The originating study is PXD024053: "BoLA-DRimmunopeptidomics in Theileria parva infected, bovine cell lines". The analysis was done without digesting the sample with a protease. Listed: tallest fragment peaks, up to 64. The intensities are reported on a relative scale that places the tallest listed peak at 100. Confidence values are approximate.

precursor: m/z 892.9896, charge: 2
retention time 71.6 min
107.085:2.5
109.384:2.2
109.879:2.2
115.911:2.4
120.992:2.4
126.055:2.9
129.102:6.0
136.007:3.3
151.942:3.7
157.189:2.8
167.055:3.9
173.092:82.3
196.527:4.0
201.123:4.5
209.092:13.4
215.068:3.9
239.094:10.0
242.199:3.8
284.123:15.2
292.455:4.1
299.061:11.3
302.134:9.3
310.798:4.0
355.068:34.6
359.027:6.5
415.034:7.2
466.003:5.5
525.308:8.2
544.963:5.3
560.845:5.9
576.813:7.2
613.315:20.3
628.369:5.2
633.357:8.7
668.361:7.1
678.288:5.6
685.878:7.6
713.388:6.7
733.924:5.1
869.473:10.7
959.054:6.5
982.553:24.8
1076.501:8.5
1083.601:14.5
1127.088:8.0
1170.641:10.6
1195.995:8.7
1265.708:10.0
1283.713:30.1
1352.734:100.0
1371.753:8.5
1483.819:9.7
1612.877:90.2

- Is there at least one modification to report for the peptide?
  Modifications to report: none.

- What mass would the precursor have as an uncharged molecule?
  Neutral mass = 2 × (m/z − 1.00728) = 1783.965 Da.

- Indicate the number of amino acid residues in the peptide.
  Residues: 17.

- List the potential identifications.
  SPSEIVKQITSISIEPG, probability 99%

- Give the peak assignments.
  173.092 is y2+; 302.134 is y3+; 613.315 is b6+; 869.473 is b8+; 982.553 is b9+; 1083.601 is b10+; 1170.641 is b11+; 1283.713 is b12+; 685.878 is b13++; 1483.819 is b14+; 1612.877 is b15+; 284.123 is y3-H2O+; 576.813 is b11-H2O++; 1265.708 is b12-H2O+; 633.357 is b12-H2O++; 1352.734 is b13-H2O+; 201.123 is internal SI

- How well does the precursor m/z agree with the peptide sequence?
  theoretical_mz=892.9856; error=+4.4 ppm.

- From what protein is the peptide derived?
  Small ribosomal subunit protein uS10 (RPS20, Q3ZBH8), residues 93 to 109.

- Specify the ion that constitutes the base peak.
  mz=1352.734; ion=b13-H2O+; description=the first 13 residues (SPSEIVKQITSIS), charge 1+ after loss of water